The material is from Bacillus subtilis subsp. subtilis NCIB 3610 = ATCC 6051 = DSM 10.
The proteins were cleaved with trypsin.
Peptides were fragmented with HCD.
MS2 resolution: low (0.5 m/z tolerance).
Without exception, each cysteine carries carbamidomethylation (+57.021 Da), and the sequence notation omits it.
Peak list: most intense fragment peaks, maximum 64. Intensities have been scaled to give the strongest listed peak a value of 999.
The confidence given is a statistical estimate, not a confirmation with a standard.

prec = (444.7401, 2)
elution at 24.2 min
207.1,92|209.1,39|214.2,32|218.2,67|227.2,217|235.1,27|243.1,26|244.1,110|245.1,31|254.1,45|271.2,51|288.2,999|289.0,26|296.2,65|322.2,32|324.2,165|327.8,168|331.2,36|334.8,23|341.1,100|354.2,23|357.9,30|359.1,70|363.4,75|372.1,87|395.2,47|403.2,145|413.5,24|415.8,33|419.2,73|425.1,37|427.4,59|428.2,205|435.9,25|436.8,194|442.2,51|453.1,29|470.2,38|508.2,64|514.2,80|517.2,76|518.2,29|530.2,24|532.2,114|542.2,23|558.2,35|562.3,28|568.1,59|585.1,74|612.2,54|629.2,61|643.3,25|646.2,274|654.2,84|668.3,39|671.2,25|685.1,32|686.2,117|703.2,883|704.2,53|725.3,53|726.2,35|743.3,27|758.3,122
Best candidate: YAHWLAK
Confidence: 90%
Not ruled out: nothing close
Monoisotopic mass: 887.4654 Da
Precursor error: +0.3 ppm
Bonds covered: 4 of 6
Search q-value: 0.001
Organism: Bacillus subtilis
Stretches of unproven order: Y1-A2, A6-K7
Peaks accounted for:
207.1,92 a2|209.1,39 unassigned|214.2,32 unassigned|218.2,67 y2|227.2,217 unassigned|235.1,27 b2|243.1,26 unassigned|244.1,110 unassigned|245.1,31 unassigned|254.1,45 unassigned|271.2,51 unassigned|288.2,999 unassigned|289.0,26 unassigned|296.2,65 unassigned|322.2,32 unassigned|324.2,165 unassigned|327.8,168 y5++|331.2,36 y3|334.8,23 unassigned|341.1,100 unassigned|354.2,23 b3-H2O|357.9,30 unassigned|359.1,70 unassigned|363.4,75 unassigned|372.1,87 b3|395.2,47 unassigned|403.2,145 unassigned|413.5,24 unassigned|415.8,33 unassigned|419.2,73 unassigned|425.1,37 unassigned|427.4,59 unassigned|428.2,205 unassigned|435.9,25 unassigned|436.8,194 unassigned|442.2,51 unassigned|453.1,29 unassigned|470.2,38 unassigned|508.2,64 unassigned|514.2,80 unassigned|517.2,76 y4|518.2,29 y4 iso1|530.2,24 unassigned|532.2,114 unassigned|542.2,23 unassigned|558.2,35 b4|562.3,28 unassigned|568.1,59 unassigned|585.1,74 unassigned|612.2,54 unassigned|629.2,61 unassigned|643.3,25 unassigned|646.2,274 unassigned|654.2,84 y5|668.3,39 unassigned|671.2,25 b5|685.1,32 unassigned|686.2,117 unassigned|703.2,883 unassigned|704.2,53 unassigned|725.3,53 unassigned|726.2,35 unassigned|743.3,27 unassigned|758.3,122 unassigned